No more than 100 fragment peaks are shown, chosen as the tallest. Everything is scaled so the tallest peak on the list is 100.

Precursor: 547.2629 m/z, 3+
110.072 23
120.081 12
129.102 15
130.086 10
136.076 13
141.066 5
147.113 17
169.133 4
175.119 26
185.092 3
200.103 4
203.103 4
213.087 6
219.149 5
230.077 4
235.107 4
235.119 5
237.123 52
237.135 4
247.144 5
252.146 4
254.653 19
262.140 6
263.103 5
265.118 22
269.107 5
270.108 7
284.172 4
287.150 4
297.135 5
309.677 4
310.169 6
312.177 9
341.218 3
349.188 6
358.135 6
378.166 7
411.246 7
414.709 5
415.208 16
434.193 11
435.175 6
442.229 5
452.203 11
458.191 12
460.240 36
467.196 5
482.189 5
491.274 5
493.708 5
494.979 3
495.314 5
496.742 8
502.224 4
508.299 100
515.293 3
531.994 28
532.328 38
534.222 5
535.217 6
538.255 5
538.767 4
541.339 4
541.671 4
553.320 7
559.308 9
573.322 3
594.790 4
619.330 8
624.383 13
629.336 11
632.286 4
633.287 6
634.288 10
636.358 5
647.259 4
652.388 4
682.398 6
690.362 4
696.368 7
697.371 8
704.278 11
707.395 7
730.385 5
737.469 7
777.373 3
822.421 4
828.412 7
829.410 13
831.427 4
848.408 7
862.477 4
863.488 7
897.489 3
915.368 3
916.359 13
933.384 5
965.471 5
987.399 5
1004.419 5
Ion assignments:
* 110.072 = imm. H
* 175.119 = y1
* 254.653 = y4++
* 270.108 = int(PDG)
* 287.150 = a2
* 297.135 = b2-H2O
* 310.169 = y5-NH3++
* 312.177 = y2
* 411.246 = y3
* 434.193 = b3-H2O
* 435.175 = b3-NH3
* 452.203 = b3
* 458.191 = b8-H2O++
* 460.240 = y8++
* 467.196 = b8++
* 482.189 = int(PDGPD)
* 491.274 = y4-NH3
* 493.708 = b9-H2O++
* 508.299 = y4
* 594.790 = y11++
* 619.330 = y5-NH3
* 636.358 = y5
* 647.259 = b5-NH3
* 690.362 = y6-NH3
* 704.278 = b6-NH3
* 707.395 = y6
* 822.421 = y7
* 915.368 = b8-H2O
* 916.359 = b8-NH3
* 933.384 = b8
* 987.399 = b9-NH3
* 1004.419 = b9
Match: QWHPDGPDAQPVHR - firm
Mods: none
Mass error: +1.1 ppm
Matched intensity: 41%
Protein: serine--tRNA ligase (A0A0F7SQZ0)
Position in protein: 130-143
Observed mass: 1638.767 Da

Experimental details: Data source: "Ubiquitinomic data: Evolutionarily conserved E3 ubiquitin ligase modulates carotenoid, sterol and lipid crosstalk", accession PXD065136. The sample derives from Phaffia rhodozyma. Conditions of this sample: strain: CBS 6938; genotype: wild type; material: cells; time: 12 h culture; extract: K-ε-GG ubiquitin remnant peptide enrichment. Digestion protease: trypsin. Instrument and fragmentation method: Q Exactive HF-X, HCD.